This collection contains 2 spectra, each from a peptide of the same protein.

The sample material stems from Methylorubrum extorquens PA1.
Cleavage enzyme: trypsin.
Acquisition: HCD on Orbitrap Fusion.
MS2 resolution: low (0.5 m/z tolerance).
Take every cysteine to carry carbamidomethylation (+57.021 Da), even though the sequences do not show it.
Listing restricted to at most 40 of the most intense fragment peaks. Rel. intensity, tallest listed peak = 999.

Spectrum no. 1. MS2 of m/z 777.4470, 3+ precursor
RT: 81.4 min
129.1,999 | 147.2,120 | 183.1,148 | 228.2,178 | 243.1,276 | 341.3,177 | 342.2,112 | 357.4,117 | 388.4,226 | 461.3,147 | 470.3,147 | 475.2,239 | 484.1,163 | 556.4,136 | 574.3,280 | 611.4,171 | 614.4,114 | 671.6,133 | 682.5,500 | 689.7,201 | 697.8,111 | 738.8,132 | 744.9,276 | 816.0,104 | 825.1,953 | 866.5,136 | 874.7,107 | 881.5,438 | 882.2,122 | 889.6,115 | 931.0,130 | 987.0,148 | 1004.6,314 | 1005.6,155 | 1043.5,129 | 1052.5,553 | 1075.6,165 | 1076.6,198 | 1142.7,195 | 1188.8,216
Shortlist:
1) VKLEVLPSFELADLSDVSIKK (99%)
Annotated peaks:
129.1,y1-H2O
147.2,y1
228.2,b2
341.3,b3
388.4,y3
470.3,b4
475.2,y4
556.4,y5-H2O
574.3,y5
682.5,b6
744.9,y20^3+
816.0,y15-H2O^2+
825.1,y15^2+
866.5,b8
881.5,y16^2+
889.6,y8
931.0,y17^2+
987.0,y18-NH3^2+ or y18-H2O^2+
1004.6,y9
1005.6,y9 13C
1052.5,y19^2+
1075.6,y10
1142.7,b10
1188.8,y11

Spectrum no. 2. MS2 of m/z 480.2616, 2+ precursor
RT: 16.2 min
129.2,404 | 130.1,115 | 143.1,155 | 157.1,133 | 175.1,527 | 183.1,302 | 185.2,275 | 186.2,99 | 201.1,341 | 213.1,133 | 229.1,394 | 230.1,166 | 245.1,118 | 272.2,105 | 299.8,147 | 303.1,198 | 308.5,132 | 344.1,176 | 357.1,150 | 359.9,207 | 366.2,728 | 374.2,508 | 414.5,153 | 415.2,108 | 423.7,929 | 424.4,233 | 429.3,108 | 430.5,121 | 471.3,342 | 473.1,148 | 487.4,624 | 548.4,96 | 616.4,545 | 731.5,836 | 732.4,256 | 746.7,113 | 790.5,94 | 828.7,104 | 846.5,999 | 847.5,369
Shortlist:
1) IDDELAKR (99%)
Annotated peaks:
157.1,y1-H2O
175.1,y1
201.1,a2
229.1,b2
299.8,y5-H2O^2+
303.1,y2
344.1,b3
366.2,y6^2+
374.2,y3
423.7,y7^2+
471.3,prec-H2O^2+
473.1,b4
487.4,y4
616.4,y5
731.5,y6
732.4,y6 13C
846.5,y7
847.5,y7 13C

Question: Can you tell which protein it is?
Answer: Trigger factor (tig, A9W5F4).

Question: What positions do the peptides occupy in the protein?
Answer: VKLEVLPSFELADLSDVSIKK (117-137), IDDELAKR (260-267).

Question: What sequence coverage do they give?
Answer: A total of 29 of 478 residues (6%).